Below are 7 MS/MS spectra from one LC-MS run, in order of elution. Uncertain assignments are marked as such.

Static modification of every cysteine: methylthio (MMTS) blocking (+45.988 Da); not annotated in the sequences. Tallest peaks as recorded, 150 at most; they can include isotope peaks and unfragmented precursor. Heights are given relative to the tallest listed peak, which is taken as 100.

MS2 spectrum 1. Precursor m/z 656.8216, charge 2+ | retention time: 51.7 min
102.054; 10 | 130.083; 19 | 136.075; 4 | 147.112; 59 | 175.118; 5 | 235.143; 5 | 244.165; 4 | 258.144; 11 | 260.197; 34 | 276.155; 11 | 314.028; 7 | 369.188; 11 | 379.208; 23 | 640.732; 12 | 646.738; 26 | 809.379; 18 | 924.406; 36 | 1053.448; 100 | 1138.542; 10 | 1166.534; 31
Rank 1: (+26)-RGEPLDDDEIK - moderate, 65%
Observed mass: 1311.629 Da
Labelled peaks:
ion	m/z
imm(E)	102.05
y1	147.11
y2	260.20
b3	369.19
b7	809.38
b8	924.41
b9	1053.45
a10	1138.54
b10	1166.53

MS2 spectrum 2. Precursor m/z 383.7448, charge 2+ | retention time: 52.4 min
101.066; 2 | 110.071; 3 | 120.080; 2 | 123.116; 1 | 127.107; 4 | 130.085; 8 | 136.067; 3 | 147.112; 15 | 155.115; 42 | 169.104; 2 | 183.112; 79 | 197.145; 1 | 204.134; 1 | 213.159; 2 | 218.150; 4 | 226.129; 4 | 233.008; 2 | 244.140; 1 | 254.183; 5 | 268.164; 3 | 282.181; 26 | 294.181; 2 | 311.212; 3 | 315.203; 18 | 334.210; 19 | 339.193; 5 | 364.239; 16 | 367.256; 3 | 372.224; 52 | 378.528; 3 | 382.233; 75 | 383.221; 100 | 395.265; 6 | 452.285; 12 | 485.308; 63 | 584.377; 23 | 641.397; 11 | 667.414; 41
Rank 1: (+26)-VGVLGPAK - moderate, 80%
Observed mass: 765.475 Da
Labelled peaks:
ion	m/z
y1-NH3	130.09
y1	147.11
b2	183.11
int. VL	213.16
y2	218.15
a3	254.18
int. LGP	268.16
b3	282.18
y3	315.20
y4	372.22
b4	395.27
b5	452.29
y5	485.31
y6	584.38
y7	641.40

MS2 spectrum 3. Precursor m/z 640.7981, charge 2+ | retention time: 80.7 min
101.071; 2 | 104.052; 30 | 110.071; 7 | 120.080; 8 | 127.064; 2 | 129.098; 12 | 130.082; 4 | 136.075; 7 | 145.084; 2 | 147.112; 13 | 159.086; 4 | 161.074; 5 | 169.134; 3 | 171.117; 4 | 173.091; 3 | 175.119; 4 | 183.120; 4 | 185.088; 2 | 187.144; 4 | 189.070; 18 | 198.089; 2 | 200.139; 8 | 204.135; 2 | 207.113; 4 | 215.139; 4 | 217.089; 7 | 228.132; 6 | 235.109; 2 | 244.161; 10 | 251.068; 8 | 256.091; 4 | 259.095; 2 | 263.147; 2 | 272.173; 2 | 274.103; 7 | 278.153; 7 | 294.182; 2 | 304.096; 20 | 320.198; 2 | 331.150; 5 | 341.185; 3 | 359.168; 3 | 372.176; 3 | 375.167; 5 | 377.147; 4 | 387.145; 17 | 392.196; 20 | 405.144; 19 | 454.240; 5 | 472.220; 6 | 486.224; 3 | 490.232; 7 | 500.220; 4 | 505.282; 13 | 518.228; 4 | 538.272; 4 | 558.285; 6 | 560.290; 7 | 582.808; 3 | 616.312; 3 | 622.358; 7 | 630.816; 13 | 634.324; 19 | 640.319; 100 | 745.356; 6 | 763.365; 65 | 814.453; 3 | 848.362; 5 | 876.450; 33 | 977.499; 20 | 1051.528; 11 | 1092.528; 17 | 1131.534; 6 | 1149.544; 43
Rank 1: MGDTIEEINMK - very strong, 99%
Precursor mass error: +2.2 ppm
Taxon: Heligmosomoides polygyrus
Observed mass: 1279.582 Da
Termini: one end was not made by the enzyme
Labelled peaks:
ion	m/z
imm(M)	104.05
y1	147.11
a2	161.07
int. TI-CO	187.14
b2	189.07
int. TI	215.14
int. GDT-H2O	256.09
int. EE	259.10
int. GDT	274.10
y2	278.15
b3	304.10
int. IEE	372.18
y3-NH3	375.17
a4	377.15
y3	392.20
b4	405.14
a5	490.23
b5-H2O	500.22
y4	505.28
b5	518.23
y5-H2O	616.31
y5	634.32
y6-H2O	745.36
y6	763.37
y7	876.45
y8	977.50
y9	1092.53
y10-H2O	1131.53
y10	1149.54

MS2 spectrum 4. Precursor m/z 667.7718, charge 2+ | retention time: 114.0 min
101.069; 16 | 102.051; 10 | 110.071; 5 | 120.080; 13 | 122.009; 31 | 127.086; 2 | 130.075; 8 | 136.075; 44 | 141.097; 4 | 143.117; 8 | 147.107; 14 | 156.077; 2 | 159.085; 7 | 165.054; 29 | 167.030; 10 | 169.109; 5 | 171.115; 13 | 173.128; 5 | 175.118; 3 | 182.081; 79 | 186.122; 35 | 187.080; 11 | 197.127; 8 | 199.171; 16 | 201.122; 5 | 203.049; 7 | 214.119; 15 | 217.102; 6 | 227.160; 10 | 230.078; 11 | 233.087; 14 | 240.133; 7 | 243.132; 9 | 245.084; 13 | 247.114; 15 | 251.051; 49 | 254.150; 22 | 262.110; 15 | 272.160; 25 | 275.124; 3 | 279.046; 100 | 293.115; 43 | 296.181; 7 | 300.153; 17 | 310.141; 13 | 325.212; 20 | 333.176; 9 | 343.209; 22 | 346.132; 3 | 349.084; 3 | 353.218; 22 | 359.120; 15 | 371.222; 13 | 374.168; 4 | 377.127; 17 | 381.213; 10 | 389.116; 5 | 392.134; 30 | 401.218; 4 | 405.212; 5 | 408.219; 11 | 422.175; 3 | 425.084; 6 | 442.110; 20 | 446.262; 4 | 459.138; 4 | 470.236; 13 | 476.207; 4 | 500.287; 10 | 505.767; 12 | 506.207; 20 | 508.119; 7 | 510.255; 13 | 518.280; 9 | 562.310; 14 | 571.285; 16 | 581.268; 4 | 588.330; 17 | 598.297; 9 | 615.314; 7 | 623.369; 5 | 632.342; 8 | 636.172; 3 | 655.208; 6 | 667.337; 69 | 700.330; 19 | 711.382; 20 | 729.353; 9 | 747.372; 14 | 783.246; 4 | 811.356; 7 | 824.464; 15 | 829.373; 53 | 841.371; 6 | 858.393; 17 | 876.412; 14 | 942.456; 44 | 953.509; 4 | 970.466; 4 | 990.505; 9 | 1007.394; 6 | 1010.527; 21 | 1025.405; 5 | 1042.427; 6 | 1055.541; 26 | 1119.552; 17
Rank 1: LGTVFNDECQY - very strong, 99%
Precursor mass error: -2.1 ppm
Observed mass: 1333.529 Da
Termini: one end was not made by the enzyme
Labelled peaks:
ion	m/z
imm(F)	120.08
imm(Y)	136.08
a2	143.12
b2	171.12
y1	182.08
b3-H2O	254.15
b3	272.16
y2-NH3	293.12
y2	310.14
b4-H2O	353.22
int. NDE	359.12
b4	371.22
int. GTVF	405.21
y3-NH3	442.11
y3	459.14
b5-H2O	500.29
int. NDEC	508.12
b6-NH3	615.31
b6	632.34
b7-H2O	729.35
b7	747.37
b8-H2O	858.39
b8	876.41
b9-H2O	1007.39
b9	1025.41

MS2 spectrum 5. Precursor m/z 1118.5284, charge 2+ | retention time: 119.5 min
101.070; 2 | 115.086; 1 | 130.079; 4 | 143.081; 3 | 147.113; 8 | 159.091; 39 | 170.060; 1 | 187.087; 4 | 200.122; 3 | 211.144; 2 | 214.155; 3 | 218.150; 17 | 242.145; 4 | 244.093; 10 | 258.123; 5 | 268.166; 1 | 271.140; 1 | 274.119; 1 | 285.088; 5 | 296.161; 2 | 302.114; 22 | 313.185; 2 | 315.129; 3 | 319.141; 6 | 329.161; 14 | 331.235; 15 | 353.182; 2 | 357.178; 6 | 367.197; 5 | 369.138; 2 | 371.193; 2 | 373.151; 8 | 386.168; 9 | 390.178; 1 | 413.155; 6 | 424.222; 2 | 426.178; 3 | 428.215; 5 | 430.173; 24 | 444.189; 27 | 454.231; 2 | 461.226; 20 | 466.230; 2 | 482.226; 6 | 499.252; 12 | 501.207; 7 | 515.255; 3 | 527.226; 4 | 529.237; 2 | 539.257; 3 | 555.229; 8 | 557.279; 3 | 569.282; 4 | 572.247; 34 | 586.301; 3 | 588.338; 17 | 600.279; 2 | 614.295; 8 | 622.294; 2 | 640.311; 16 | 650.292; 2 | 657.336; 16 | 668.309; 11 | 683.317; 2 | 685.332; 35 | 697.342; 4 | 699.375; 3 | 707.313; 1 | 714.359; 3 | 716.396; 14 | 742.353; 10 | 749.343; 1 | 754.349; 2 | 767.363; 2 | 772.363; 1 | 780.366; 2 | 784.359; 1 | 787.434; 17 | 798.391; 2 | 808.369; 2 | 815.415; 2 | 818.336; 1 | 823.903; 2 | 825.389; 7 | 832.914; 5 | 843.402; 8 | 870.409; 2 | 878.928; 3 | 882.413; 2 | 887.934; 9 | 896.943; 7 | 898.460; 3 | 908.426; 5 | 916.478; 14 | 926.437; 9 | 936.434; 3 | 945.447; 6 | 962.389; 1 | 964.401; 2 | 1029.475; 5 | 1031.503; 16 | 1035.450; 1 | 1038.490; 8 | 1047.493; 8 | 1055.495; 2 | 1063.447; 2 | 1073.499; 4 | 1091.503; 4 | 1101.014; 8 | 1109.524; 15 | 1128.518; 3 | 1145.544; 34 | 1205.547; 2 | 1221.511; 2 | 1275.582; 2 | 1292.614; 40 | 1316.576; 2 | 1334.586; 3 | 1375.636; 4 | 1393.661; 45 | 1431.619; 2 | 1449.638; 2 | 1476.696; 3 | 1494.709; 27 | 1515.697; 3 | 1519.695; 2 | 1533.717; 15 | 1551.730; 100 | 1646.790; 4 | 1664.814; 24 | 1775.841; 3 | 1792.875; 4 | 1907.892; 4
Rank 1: AAWDQLGTTFNDEAQQQ(deam)LAK - weak, 55%; alternatively AAWDQLGTTFNDEAQQ(deam)QLAK - weak, 45%
Same sequence; the site is what is uncertain.
Observed mass: 2235.042 Da
Labelled peaks, assuming the first:
ion	m/z
imm(Q)	101.07
a2	115.09
b2	143.08
y1	147.11
imm(W)	159.09
y2	218.15
int. DQ	244.09
int. AW	258.12
int. WD-CO	274.12
int. WD	302.11
b3	329.16
y3	331.24
int. DQL	357.18
int. QQ(deam)L	371.19
int. AWD	373.15
int. QQQ(deam)	386.17
b4-H2O	426.18
int. WDQ	430.17
b4	444.19
int. QQQ(deam)L	499.25
int. AWDQ	501.21
b5	572.25
y5	588.34
a6	657.34
b6-NH3	668.31
b6	685.33
y6-NH3	699.38
a7	714.36
y6	716.40
b7	742.35
y14-H2O^2	767.36
y7	787.43
y15-H2O^2	823.90
b8-H2O	825.39
y15^2	832.91
b8	843.40
y16-H2O^2	887.93
y16^2	896.94
y8-H2O	898.46
y8	916.48
b9-H2O	926.44
y17-H2O^2	945.45
y9	1031.50
y18-H2O^2	1038.49
y18^2	1047.49
b10-H2O	1073.50
prec-H2O^2	1109.52
y10-NH3	1128.52
y10	1145.54
y11-NH3	1275.58
y11	1292.61
y12	1393.66
b13-H2O	1431.62
b13	1449.64
y13-H2O	1476.70
y13	1494.71
y14-H2O	1533.72
y14	1551.73
y15	1664.81
y16-NH3	1775.84
y16	1792.88
y17	1907.89

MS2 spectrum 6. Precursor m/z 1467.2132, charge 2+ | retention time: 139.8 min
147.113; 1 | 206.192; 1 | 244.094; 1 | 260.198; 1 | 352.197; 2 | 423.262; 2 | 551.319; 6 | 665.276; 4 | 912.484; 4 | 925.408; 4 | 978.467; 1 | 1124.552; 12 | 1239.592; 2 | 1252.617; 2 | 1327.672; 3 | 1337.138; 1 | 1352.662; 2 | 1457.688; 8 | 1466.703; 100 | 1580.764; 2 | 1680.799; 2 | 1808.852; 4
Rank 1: YDRDDFITVNIDNVQPDFVDQYIK selected as M+1 - strong, 90%
Taxon: Heligmosomoides polygyrus
Observed mass: 2932.412 Da (M+1 peak)
Labelled peaks:
ion	m/z
y1	147.11
int. DQ	244.09
y2	260.20
y3	423.26
y4	551.32
y7	912.48
b7	925.41
y9	1124.55
y10	1252.62
y22^2	1327.67
b11	1352.66
prec-H2O^2	1457.69
prec^2	1466.70
y13	1580.76
b14	1680.80
b15	1808.85

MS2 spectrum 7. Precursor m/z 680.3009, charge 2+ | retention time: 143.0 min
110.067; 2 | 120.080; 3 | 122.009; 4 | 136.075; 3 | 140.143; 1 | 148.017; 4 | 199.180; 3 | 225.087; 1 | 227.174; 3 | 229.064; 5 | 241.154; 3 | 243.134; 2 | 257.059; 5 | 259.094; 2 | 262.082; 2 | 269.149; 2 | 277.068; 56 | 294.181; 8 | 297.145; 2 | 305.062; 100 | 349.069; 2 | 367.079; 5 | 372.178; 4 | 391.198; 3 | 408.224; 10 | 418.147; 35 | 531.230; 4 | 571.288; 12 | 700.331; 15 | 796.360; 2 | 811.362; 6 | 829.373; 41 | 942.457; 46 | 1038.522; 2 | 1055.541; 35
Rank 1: (+26)-CELLEEYNFK - strong, 85%
Precursor mass error: -1.0 ppm
Taxon: Heligmosomoides polygyrus
Observed mass: 1358.587 Da
Labelled peaks:
ion	m/z
imm(F)	120.08
imm(Y)	136.08
int. LL-CO	199.18
int. LL	227.17
int. EL	243.13
int. EE	259.09
a2	277.07
y2	294.18
b2	305.06
int. LEE	372.18
y3-NH3	391.20
y3	408.22
b3	418.15
b4	531.23
y4	571.29
y5	700.33
y6-H2O	811.36
y6	829.37
y7	942.46
y8-NH3	1038.52
y8	1055.54

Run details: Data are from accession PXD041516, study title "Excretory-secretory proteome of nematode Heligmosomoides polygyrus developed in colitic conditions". The biological material was derived from Heligmosomoides polygyrus bakeri. The sample: material: excretory-secretory products; time: L4 stage (6 days post infection). Proteins were digested with trypsin. Instrument of acquisition: LTQ Orbitrap Elite.